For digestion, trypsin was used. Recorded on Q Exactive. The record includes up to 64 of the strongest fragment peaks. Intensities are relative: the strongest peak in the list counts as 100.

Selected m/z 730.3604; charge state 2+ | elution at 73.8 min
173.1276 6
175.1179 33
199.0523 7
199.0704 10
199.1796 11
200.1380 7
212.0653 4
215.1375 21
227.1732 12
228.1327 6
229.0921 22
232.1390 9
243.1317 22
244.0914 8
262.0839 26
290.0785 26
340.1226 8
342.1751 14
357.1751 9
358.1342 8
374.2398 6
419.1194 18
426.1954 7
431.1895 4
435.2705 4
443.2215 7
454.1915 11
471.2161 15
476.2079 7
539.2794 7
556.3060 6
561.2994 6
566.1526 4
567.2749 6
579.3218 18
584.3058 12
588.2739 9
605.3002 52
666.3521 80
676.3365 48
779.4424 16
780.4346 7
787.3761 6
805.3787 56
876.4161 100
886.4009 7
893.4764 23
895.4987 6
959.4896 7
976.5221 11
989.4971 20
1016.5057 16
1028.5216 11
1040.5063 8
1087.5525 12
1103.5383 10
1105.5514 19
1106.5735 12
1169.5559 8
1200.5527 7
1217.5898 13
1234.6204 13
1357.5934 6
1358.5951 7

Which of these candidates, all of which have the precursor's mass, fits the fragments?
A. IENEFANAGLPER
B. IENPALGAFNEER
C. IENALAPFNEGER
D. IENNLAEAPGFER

(D)

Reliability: high
Peak labels: {"175.1179": "y1", "200.1380": "internal NL-CO", "215.1375": "a2", "228.1327": "internal NL", "229.0921": "internal NN", "243.1317": "b2", "244.0914": "internal EN", "340.1226": "internal ENN-H2O", "342.1751": "internal NNL", "357.1751": "b3", "358.1342": "internal ENN", "431.1895": "internal PGFE", "443.2215": "a4", "454.1915": "b4-NH3", "471.2161": "b4", "556.3060": "a5", "567.2749": "b5-NH3", "584.3058": "b5", "588.2739": "y5-NH3", "605.3002": "y5", "676.3365": "y6", "787.3761": "y7-H2O", "805.3787": "y7", "876.4161": "y8", "989.4971": "y9", "1103.5383": "y10", "1200.5527": "y11-NH3", "1217.5898": "y11"}